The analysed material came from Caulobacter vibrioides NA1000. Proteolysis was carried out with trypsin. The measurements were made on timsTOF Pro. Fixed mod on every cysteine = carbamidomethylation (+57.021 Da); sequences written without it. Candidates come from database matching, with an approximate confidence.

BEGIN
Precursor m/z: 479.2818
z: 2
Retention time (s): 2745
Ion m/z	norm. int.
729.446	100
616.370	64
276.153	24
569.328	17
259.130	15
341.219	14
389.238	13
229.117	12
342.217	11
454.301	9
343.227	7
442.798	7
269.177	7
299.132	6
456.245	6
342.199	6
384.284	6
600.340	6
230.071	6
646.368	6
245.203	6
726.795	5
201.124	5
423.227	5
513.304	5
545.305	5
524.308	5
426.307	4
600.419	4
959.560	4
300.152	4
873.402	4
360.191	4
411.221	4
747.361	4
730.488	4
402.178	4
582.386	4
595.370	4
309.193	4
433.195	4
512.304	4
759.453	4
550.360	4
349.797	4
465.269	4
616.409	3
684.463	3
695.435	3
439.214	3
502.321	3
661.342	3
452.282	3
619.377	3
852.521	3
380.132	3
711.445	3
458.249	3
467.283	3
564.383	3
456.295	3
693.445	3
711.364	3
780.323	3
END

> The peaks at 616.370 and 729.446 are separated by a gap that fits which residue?
A difference of 113.076 is observed; it matches leucine or isoleucine (L/I), residue mass 113.084.

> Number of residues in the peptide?
A total of 8 residues.

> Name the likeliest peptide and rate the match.
#1 DILNLIKE, 0.99

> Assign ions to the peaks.
| m/z | ion |
|---|---|
| 729.446 | y(6) |
| 616.370 | y(5) |
| 276.153 | y(2) |
| 569.328 | b(5) |
| 259.130 | y(2)-NH3 |
| 341.219 | int(ILN) |
| 389.238 | y(3) |
| 229.117 | b(2) |
| 454.301 | int(ILNL) |
| 456.245 | b(4) |
| 342.199 | b(3) |
| 201.124 | a(2) |
| 439.214 | b(4)-NH3 |
| 502.321 | y(4) |
| 711.445 | y(6)-H2O |

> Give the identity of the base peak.
What appears at m/z 729.446 is y(6), namely the last 6 residues (LNLIKE), charge 1+.

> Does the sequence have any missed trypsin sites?
The count is 1, after K7.